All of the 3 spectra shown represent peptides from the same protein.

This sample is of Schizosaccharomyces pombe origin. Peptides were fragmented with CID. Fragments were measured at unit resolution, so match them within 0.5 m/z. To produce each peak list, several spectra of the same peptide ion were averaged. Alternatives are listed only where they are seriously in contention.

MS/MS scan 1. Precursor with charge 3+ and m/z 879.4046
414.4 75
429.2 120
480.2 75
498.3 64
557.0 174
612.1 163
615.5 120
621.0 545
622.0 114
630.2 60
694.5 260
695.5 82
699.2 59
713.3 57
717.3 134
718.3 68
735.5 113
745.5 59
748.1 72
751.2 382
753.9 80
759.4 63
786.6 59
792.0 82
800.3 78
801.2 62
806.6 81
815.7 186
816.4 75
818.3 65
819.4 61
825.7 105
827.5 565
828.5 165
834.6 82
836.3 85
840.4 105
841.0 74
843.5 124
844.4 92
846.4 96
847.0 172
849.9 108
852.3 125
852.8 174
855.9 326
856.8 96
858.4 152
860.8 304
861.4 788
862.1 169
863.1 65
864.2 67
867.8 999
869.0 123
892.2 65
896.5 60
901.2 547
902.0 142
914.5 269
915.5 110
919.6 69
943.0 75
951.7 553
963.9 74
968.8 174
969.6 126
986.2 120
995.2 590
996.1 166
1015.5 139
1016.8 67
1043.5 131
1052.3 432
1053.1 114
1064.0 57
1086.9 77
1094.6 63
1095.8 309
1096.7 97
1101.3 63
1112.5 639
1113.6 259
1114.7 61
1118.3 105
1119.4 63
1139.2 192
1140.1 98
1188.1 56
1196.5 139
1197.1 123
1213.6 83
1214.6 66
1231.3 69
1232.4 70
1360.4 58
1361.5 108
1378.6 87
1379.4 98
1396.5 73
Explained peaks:
1112.5  y10
995.2  y18^2+
827.5  y7
951.7  y17^2+
901.2  y16^2+
621.0  y11^2+
1052.3  y19^2+
751.2  y13^2+
1095.8  y20^2+
914.5  y8
694.5  y12^2+
1113.6  y10 isotope
1139.2  y21^2+
815.7  y14^2+
557.0  y10^2+
862.1  b16^2+
828.5  y7 isotope
1015.5  y9
1196.5  y22^2+
717.3  b7-H2O
429.2  b4-H2O
615.5  y5
915.5  y8 isotope
1118.3  b11-H2O
836.3  b8
414.4  y7^2+
1396.5  b13
818.3  b8-H2O
1094.6  y10-H2O
630.2  b6-H2O
Candidate sequences:
- EDDSSNSTGNELM(ox)KPTSPDEVVIR (0.99)

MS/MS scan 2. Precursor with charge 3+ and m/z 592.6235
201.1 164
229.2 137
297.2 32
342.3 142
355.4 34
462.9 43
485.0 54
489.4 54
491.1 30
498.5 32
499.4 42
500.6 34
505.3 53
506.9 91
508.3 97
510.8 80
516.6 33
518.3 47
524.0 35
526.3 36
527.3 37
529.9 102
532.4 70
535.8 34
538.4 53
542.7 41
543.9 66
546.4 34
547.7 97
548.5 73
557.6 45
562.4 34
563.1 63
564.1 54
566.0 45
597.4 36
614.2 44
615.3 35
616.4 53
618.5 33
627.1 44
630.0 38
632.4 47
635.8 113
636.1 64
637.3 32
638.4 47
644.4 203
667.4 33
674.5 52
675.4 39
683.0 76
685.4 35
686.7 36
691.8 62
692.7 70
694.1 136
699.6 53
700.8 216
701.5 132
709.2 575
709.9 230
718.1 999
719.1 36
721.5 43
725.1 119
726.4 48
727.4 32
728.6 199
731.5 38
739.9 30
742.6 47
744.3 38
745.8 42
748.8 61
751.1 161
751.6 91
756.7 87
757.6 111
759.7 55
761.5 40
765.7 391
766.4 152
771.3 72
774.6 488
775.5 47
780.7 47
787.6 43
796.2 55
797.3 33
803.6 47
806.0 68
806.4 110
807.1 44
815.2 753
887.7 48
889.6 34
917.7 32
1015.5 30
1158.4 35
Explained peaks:
718.1  y11^2+
815.2  b13^2+
709.2  y11-H2O^2+
774.6  y12^2+ or b6
765.7  y12-H2O^2+
644.4  y10^2+
201.1  a2
751.1  b12^2+
342.3  b3
229.2  b2
694.1  b11^2+
757.6  b6-NH3
508.3  b8^2+
489.4  b4
887.7  b7
518.3  y4
632.4  y5
761.5  y6
618.5  b5
1015.5  b8
Candidate sequences:
- DLIFERLQENQNQE (0.99)

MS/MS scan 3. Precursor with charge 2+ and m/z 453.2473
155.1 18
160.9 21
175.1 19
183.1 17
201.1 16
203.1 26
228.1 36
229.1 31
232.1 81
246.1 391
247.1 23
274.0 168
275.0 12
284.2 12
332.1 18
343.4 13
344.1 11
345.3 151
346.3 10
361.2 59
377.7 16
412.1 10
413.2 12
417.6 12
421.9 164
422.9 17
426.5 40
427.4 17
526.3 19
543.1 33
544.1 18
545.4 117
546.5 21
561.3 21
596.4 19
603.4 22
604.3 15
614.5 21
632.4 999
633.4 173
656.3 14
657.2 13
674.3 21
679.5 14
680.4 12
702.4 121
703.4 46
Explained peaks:
632.4  y6
246.1  a2
633.4  y6 isotope
274.0  b2
345.3  y3
545.4  y5
232.1  y2
361.2  b3
614.5  y6-H2O
546.5  y5 isotope
561.3  b5
674.3  b6
Candidate sequences:
- C(cam)ISSIIGR (0.99)

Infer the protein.
Vigilin 1 (vgl1, O59810).

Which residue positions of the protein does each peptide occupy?
EDDSSNSTGNELMKPTSPDEVVIR (847-870), CISSIIGR (1061-1068), DLIFERLQENQNQE (1278-1291).

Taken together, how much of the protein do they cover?
Coverage = 46/1291 residues = 4%.